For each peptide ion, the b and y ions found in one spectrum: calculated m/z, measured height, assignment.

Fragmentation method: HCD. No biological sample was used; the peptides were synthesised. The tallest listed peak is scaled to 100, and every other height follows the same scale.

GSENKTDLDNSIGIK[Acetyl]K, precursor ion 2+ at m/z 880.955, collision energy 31
147.113: 13.0 "y1"
317.218: 100.0 "y2"
430.302: 9.0 "y3"
487.324: 68.0 "y4"
516.241: 8.0 "b5"
600.408: 9.0 "y5"
617.289: 13.0 "b6"
687.385: 11.0 "y12++"
732.316: 11.0 "b7"
744.407: 25.0 "y13++"
801.483: 28.0 "y7"
916.510: 15.0 "y8"
1029.594: 12.0 "y9"
1144.621: 60.0 "y10"
1245.668: 73.0 "y11"

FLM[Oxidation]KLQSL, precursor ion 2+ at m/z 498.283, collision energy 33
132.102: 78.0 "y1"
219.134: 83.0 "y2"
261.160: 46.0 "b2"
347.193: 10.0 "y3"
368.207: 2.0 "y6++"
389.220: 67.0 "b6++"
408.195: 31.0 "b3"
424.749: 24.0 "y7++"
432.736: 3.0 "b7++"
460.277: 7.0 "y4"
536.290: 10.0 "b4"
588.372: 48.0 "y5"
649.374: 20.0 "b5"
735.407: 100.0 "y6"
777.433: 13.0 "b6"
848.491: 23.0 "y7"
864.465: 6.0 "b7"

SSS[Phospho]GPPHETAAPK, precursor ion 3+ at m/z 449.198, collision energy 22
147.113: 4.0 "y1"
175.071: 31.0 "b2"
244.166: 13.0 "y2"
342.070: 3.0 "b3"
365.631: 6.0 "b7++"
377.198: 2.0 "y7++"
425.725: 8.0 "y8++"
430.153: 2.0 "b8++"
474.251: 29.0 "y9++"
487.287: 7.0 "y5"
502.762: 47.0 "y10++"
586.261: 100.0 "y11++"
616.330: 12.0 "y6"
629.777: 20.0 "y12++"
753.389: 3.0 "y7"
850.442: 8.0 "y8"
1102.420: 2.0 "b11"

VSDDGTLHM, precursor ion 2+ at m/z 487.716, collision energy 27
150.058: 3.0 "y1"
187.108: 29.0 "b2"
287.117: 23.0 "y2"
302.135: 2.0 "b3"
400.201: 5.0 "y3"
413.190: 2.0 "b8++"
417.162: 2.0 "b4"
438.182: 3.0 "y8++"
501.249: 2.0 "y4"
558.270: 15.0 "y5"
673.297: 22.0 "y6"
788.324: 63.0 "y7"
825.374: 1.0 "b8"
875.356: 100.0 "y8"

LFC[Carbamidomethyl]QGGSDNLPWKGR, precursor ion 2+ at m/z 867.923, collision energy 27
232.140: 33.3 "y2"
261.160: 8.3 "b2"
360.235: 8.3 "y3"
421.190: 16.7 "b3"
643.367: 91.7 "y5"
737.846: 100.0 "y13++"
780.867: 16.7 "b14++"
811.381: 33.3 "y14++"
865.351: 8.3 "b8"
870.494: 33.3 "y7"
1092.478: 25.0 "b10"
1129.575: 16.7 "y10"
1186.596: 41.7 "y11"
1314.655: 16.7 "y12"

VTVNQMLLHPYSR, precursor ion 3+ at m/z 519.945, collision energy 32
175.119: 5.0 "y1"
201.123: 45.0 "b2"
261.637: 4.0 "y4++"
262.151: 4.0 "y2"
330.167: 10.0 "y5++"
386.709: 5.0 "y6++"
414.235: 1.0 "b4"
425.214: 4.0 "y3"
443.251: 9.0 "y7++"
508.771: 20.0 "y8++"
522.267: 100.0 "y4"
542.293: 2.0 "b5"
572.800: 15.0 "y9++"
629.822: 69.0 "y10++"
659.326: 55.0 "y5"
679.356: 44.0 "y11++"
729.880: 25.0 "y12++"
772.410: 29.0 "y6"
885.494: 22.0 "y7"
1016.535: 16.0 "y8"
1144.593: 5.0 "y9"
1258.636: 3.0 "y10"

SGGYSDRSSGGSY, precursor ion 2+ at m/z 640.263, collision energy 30
145.061: 17.0 "b2"
182.081: 54.0 "y1"
202.082: 19.0 "b3"
269.113: 33.0 "y2"
365.146: 14.0 "b4"
452.178: 5.0 "b5"
506.210: 4.0 "b11++"
539.725: 7.0 "y10++"
549.726: 6.0 "b12++"
713.321: 12.0 "y7"
723.306: 8.0 "b7"
810.338: 13.0 "b8"
828.348: 35.0 "y8"
897.370: 25.0 "b9"
915.380: 100.0 "y9"
954.391: 16.0 "b10"
1011.413: 33.0 "b11"
1078.444: 11.0 "y10"
1098.445: 29.0 "b12"
1135.465: 14.0 "y11"

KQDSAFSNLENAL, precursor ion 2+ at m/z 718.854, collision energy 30
132.102: 15.0 "y1"
203.139: 38.0 "y2"
257.161: 6.0 "b2"
317.182: 21.0 "y3"
339.166: 3.0 "b6++"
372.188: 14.0 "b3"
439.704: 9.0 "b8++"
446.225: 5.0 "y4"
459.220: 6.0 "b4"
496.246: 27.0 "b9++"
530.257: 31.0 "b5"
560.767: 14.0 "b10++"
617.789: 13.0 "b11++"
653.307: 100.0 "b12++"
677.325: 47.0 "b6"
764.357: 22.0 "b7"
878.400: 61.0 "b8"
991.484: 49.0 "b9"
1120.527: 51.0 "b10"
1234.570: 17.0 "b11"
1305.607: 7.0 "b12"

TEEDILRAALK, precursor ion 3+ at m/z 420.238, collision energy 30
147.113: 46.0 "y1"
231.098: 38.0 "b2"
260.197: 26.0 "y2"
279.690: 3.0 "y5++"
336.232: 8.0 "y6++"
392.774: 26.0 "y7++"
402.271: 4.0 "y4"
450.287: 23.0 "y8++"
514.809: 100.0 "y9++"
558.372: 9.0 "y5"
579.330: 45.0 "y10++"
671.456: 19.0 "y6"
784.540: 9.0 "y7"
899.567: 15.0 "y8"

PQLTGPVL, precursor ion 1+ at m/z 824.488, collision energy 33
226.119: 100.0 "b2"
328.223: 22.0 "y3"
339.203: 54.0 "b3"
385.245: 14.0 "y4"
440.250: 23.0 "b4"
486.292: 12.0 "y5"
497.272: 17.0 "b5"
599.376: 11.0 "y6"
693.393: 13.0 "b7"

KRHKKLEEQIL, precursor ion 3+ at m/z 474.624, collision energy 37
132.102: 54.0 "y1"
245.186: 9.0 "y2"
275.682: 2.0 "b4++"
285.203: 12.0 "b2"
339.730: 1.0 "b5++"
396.272: 7.0 "b6++"
422.262: 9.0 "b3"
460.793: 19.0 "b7++"
525.314: 40.0 "b8++"
550.357: 24.0 "b4"
589.344: 100.0 "b9++"
645.886: 18.0 "b10++"
678.452: 12.0 "b5"
791.536: 9.0 "b6"
920.579: 7.0 "b7"
1049.621: 4.0 "b8"
1177.680: 2.0 "b9"

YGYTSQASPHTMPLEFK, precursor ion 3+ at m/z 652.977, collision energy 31
147.113: 37.0 "y1"
221.092: 81.0 "b2"
294.181: 100.0 "y2"
384.155: 17.0 "b3"
423.224: 9.0 "y3"
485.203: 7.0 "b4"
501.758: 22.0 "y8++"
550.284: 25.0 "y9++"
593.800: 5.0 "y10++"
629.318: 14.0 "y11++"
633.361: 83.0 "y5"
693.348: 15.0 "y12++"
736.864: 80.0 "y13++"
764.401: 22.0 "y6"
787.388: 81.0 "y14++"
865.449: 31.0 "y7"
868.919: 20.0 "y15++"
897.430: 47.0 "y16++"
1002.508: 22.0 "y8"
1099.560: 73.0 "y9"
1186.593: 33.0 "y10"
1257.630: 25.0 "y11"